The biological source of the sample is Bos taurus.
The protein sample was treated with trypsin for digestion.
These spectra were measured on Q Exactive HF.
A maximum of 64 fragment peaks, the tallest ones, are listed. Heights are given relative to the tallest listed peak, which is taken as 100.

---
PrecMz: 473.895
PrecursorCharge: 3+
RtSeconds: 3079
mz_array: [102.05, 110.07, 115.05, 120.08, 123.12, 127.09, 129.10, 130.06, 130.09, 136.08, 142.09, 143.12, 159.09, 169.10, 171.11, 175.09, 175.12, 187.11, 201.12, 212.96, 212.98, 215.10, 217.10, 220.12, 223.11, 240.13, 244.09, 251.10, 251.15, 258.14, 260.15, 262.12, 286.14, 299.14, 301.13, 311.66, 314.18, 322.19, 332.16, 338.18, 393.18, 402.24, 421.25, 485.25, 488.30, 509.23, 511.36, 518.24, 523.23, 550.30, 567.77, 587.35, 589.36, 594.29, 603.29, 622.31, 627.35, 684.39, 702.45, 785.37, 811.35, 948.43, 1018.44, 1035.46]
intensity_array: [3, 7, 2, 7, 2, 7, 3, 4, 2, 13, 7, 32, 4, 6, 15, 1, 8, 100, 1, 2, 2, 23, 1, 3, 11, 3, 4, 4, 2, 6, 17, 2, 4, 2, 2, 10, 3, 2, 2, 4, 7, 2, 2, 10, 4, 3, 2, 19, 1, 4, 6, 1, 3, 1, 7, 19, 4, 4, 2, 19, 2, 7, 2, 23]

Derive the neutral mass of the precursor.
Multiplying (m/z − 1.00728) by 3 gives a neutral mass of 1418.663 Da.

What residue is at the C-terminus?
Arginine, i.e. R.

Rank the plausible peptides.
{"DVAVSYYHFYR": 0.99}

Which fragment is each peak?
y1 175.12, y2 338.18, y3 485.25, y4 622.31, y4++ 311.66, y5 785.37, y5++ 393.18, y6 948.43, y7 1035.46, y7++ 518.24, y8++ 567.77, y9++ 603.29, b2 215.10, b3 286.14, y7-NH3 1018.44, y7-H2O++ 509.23, y9-H2O++ 594.29, a2 187.11, a3 258.14, int VA-CO 143.12, int VA 171.11, int SY-CO 223.11, int SY 251.10, int YH 301.13, immonium H 110.07, immonium F 120.08, immonium Y 136.08

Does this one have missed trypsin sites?
It has none.

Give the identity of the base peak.
mz=187.11; ion=a2; description=the first 2 residues (DV), charge 1+, minus CO

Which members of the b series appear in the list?
b2 and b3.